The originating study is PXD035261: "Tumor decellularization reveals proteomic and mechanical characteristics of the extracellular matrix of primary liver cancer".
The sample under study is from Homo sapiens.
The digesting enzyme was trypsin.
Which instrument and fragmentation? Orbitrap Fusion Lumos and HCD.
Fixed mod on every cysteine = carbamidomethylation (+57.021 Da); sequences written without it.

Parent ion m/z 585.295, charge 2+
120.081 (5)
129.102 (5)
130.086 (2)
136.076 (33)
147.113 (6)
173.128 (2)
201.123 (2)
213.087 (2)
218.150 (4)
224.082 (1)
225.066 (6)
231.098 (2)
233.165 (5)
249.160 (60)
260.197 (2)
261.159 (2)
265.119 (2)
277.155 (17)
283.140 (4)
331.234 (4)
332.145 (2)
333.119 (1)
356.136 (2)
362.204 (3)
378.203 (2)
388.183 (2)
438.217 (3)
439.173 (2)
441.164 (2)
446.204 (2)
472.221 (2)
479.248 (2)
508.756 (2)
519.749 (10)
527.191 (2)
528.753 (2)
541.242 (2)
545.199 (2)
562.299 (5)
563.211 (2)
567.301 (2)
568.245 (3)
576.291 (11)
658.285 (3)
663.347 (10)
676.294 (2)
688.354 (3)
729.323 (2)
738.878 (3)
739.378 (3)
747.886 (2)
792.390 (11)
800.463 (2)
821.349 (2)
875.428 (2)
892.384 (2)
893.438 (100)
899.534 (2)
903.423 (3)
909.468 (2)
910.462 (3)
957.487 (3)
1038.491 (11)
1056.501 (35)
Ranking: {"IYGISFP(+15.99)DNK": "40%"}
Ion assignments:
- 120.08: imm. F
- 129.10: y1-18
- 130.09: y1-17
- 136.08: imm. Y
- 147.11: y1
- 173.13: int(IS-28)
- 201.12: int(IS)
- 249.16: a2
- 261.16: y2
- 277.16: b2
- 438.22: y8-18^2+
- 519.75: y9-18^2+
- 528.75: y9^2+
- 576.29: parent-18^2+
- 663.35: b6-18
- 875.43: y8-18
- 893.44: y8
- 1038.49: y9-18
- 1056.50: y9